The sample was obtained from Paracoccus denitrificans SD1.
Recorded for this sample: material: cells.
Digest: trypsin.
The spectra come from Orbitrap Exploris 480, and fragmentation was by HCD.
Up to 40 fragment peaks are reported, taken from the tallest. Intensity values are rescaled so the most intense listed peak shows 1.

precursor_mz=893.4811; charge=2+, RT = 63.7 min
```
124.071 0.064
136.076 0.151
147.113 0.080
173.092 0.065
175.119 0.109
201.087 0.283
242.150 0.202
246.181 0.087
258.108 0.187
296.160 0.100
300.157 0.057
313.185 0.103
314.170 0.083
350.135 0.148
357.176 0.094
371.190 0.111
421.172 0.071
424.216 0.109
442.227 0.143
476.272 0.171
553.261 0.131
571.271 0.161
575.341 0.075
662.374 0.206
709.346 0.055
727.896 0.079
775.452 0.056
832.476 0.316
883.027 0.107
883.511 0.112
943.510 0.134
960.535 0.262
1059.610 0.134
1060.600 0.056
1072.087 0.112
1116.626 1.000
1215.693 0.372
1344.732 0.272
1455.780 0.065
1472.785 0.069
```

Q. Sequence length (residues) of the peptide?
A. Residue count: 17.

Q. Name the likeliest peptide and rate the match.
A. EALQEVGVQGLSVTEVK - 99%

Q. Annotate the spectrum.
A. 147.113 y1, 173.092 a2, 201.087 b2, 242.150 internal LQ, 246.181 y2, 258.108 internal QE, 296.160 b3-H2O, 313.185 internal ALQ, 314.170 b3, 357.176 internal QEV, 371.190 internal LQE, 424.216 b4-H2O, 442.227 b4, 476.272 y4, 553.261 b5-H2O, 571.271 b5, 575.341 y5, 662.374 y6, 709.346 b7-H2O, 727.896 y14-H2O^2, 775.452 y7, 832.476 y8, 943.510 y9-NH3, 960.535 y9, 1059.610 y10, 1116.626 y11, 1215.693 y12, 1344.732 y13, 1455.780 y14-NH3, 1472.785 y14

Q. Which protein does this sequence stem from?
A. Nitrogen regulatory protein P-II (Pden_4461, A1BAI1), residues 18 to 34.

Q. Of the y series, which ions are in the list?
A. y1, y2, y4, y5, y6, y7, y8, y9, y10, y11, y12, y13 and y14.